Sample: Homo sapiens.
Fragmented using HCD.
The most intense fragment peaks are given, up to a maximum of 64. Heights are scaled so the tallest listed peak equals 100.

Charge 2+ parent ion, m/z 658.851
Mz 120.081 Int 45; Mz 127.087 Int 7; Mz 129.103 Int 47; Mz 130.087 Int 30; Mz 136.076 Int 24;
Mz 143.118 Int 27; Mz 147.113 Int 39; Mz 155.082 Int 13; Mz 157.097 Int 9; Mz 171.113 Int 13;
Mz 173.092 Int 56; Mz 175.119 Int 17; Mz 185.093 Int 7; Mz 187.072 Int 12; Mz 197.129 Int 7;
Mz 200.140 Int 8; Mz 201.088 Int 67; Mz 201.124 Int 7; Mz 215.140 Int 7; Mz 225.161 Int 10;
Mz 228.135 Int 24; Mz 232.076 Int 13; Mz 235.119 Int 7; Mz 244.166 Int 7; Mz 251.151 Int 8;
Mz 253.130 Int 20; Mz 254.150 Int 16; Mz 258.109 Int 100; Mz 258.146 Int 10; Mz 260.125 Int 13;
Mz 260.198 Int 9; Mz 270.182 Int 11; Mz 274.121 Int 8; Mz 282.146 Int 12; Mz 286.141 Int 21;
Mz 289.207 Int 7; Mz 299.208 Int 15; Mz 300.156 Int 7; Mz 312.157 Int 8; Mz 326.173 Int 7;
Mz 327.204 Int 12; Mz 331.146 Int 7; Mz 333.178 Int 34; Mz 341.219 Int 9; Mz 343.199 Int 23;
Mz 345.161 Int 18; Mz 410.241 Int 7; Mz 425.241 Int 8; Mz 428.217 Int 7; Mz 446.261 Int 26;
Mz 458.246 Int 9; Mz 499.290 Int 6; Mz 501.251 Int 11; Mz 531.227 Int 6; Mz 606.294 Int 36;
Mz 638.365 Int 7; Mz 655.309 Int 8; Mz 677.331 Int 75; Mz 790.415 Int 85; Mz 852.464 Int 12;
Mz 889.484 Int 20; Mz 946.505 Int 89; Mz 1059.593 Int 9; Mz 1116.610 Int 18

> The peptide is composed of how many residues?
A total of 13 residues.

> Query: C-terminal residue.
K, that is, lysine.

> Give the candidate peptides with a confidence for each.
AEGLGVIAC(+57.02)IGEK (99%)

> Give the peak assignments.
b3 = 258.109, y9 = 946.505, y7 = 790.415, y6 = 677.331, b2 = 201.088, a2 = 173.092, y1-H2O = 129.103, y1 = 147.113, y5 = 606.294, y3 = 333.178, y1-NH3 = 130.087, int. GL-CO = 143.118, y4 = 446.261, int. GLG = 228.135, y8 = 889.484, int. IAC(+57.02) = 345.161, y11 = 1116.610, int. AC(+57.02) = 232.076, int. GL = 171.113, int. EGL-H2O = 282.146, int. EG = 187.072, int. GLGV = 327.204, int. LGV = 270.182, y2-H2O = 258.146, int. GVIA = 341.219, int. GV = 157.097, y10 = 1059.593, int. IAC(+57.02)I = 458.246, int. C(+57.02)I = 274.121, b5 = 428.217, int. EGL = 300.156, int. C(+57.02)IG = 331.146